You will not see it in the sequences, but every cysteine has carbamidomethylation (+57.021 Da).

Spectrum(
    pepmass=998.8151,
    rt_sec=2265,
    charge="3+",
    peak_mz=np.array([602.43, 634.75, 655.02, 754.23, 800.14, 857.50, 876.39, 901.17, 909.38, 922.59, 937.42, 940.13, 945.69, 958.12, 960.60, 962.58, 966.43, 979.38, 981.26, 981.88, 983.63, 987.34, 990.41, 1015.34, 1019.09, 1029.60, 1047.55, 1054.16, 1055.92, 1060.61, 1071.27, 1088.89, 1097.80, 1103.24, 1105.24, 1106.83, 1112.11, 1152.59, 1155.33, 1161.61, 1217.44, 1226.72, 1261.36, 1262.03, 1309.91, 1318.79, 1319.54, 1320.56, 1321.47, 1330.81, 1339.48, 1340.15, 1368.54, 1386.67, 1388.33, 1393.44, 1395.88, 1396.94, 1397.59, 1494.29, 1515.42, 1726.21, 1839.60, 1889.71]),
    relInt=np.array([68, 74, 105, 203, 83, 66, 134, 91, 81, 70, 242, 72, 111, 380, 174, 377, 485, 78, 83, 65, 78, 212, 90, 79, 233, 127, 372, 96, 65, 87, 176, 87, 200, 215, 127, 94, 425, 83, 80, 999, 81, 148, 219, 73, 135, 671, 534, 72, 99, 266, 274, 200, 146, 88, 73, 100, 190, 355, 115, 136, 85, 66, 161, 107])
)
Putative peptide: NSGVDTVVEGIGDHGCEYM(ox)TGGTVLIIGK, secure
Elemental formula: C126H204N34O46S2
Monoisotopic mass: 2993.4110 Da
Precursor error: +4.1 ppm
Explained intensity: 64%
Cleavages seen: 18 of 28
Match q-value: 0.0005
Protein: Glutamate synthase (NADH) large subunit (C8U37_10539, A0A2T5IMV9)
Precursor neutral mass: 2993.423 Da
Order not shown by the fragments: T6-V7, G10-I11, G12-D13, H14-C16, M19-T20, G22-V24, G28-K29
Matched peaks: {"1161.61": "y22^2+", "1318.79": "y25^2+", "1112.11": "y21^2+", "958.12": "b10 or y10", "962.58": "y18^2+", "1047.55": "y20^2+", "1396.94": "y27^2+", "1339.48": "b26^2+", "1330.81": "b26-NH3^2+ or b26-H2O^2+", "1019.09": "y19^2+ or b19^2+", "1261.36": "y24^2+", "754.23": "b8-H2O", "1097.80": "b21^2+", "1395.88": "b27^2+", "1071.27": "b11", "960.60": "y28^3+", "1226.72": "b24^2+", "1368.54": "y26^2+", "1309.91": "y25-H2O^2+", "876.39": "y16^2+", "1105.24": "y11", "1397.59": "y13", "945.69": "b18^2+", "1889.71": "b18", "655.02": "b7-H2O", "1054.16": "b11-NH3", "901.17": "b9", "1088.89": "b21-H2O^2+", "800.14": "y8", "1217.44": "b24-H2O^2+", "634.75": "y12^2+", "940.13": "b10-H2O", "857.50": "y9"}

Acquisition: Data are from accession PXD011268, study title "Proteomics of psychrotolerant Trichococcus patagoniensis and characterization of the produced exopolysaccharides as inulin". The sample analysed here came from Trichococcus patagoniensis. Recorded for this sample: strain: DSM 18806T; material: cells; treatment: growth at 30 °C; extract: French press lysate, in-gel tryptic digest; fraction: gel slice a. The protein sample was treated with trypsin for digestion. Spectra were recorded on LTQ Orbitrap using CID fragmentation. Fragment m/z values are accurate only to about 0.5.